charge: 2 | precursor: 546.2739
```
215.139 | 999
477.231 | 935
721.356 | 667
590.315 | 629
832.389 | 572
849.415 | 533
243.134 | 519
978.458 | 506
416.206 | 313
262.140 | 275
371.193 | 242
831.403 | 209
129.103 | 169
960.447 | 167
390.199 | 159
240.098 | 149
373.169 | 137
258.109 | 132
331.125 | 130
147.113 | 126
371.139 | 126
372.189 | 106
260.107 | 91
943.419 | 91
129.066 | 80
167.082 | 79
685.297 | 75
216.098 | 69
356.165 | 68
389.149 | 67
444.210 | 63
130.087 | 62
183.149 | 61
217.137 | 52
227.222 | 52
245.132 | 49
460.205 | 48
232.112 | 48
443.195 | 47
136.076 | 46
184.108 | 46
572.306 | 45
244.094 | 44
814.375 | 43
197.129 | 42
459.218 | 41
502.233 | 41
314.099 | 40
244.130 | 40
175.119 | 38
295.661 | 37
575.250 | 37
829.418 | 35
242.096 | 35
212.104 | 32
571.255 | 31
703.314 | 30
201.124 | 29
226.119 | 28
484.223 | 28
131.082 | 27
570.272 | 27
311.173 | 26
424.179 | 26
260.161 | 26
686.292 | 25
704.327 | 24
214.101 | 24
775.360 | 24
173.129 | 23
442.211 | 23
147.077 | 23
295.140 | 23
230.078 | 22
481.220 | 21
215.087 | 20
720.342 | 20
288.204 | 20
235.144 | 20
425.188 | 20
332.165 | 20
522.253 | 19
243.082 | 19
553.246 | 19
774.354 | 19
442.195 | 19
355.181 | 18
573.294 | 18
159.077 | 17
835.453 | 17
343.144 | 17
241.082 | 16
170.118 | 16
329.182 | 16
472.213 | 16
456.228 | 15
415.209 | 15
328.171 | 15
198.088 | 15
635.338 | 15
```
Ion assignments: y(1)-H2O 129.103; y(1)-NH3 130.087; y(1) 147.113; internal IS-CO 173.129; internal SQ-H2O 198.088; internal IS 201.124; a(2) 215.139; internal SQ 216.098; internal MI-CO 217.137; internal QM-CO 232.112; internal EQ-H2O 240.098; b(2) 243.134; internal QD 244.094; y(2)-H2O 244.130; internal MI 245.132; internal EQ 258.109; internal QM 260.107; y(2) 262.140; y(5)++ 295.661; internal ISQ-H2O 311.173; internal ISQ 329.182; internal SQD 331.125; internal MIS 332.165; internal EQM-H2O 371.139; b(3) 371.193; y(3)-H2O 372.189; y(3)-NH3 373.169; internal EQM 389.149; y(3) 390.199; y(7)-H2O++ 416.206; internal ISQD 444.210; y(4)-H2O 459.218; y(4)-NH3 460.205; y(4) 477.231; y(8)-NH3++ 481.220; b(4)-H2O 484.223; b(4) 502.233; y(5)-H2O 572.306; y(5)-NH3 573.294; y(5) 590.315; y(6)-NH3 704.327; y(6) 721.356; y(7)-H2O 831.403; y(7)-NH3 832.389; y(7) 849.415; y(8)-H2O 960.447; y(8) 978.458
Top candidate: IEQMISQDK, 0.70 or IEQMISDQK, 0.05

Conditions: The sample was obtained from Danio rerio. The peptides result from digestion with trypsin. Fragmentation technique: HCD.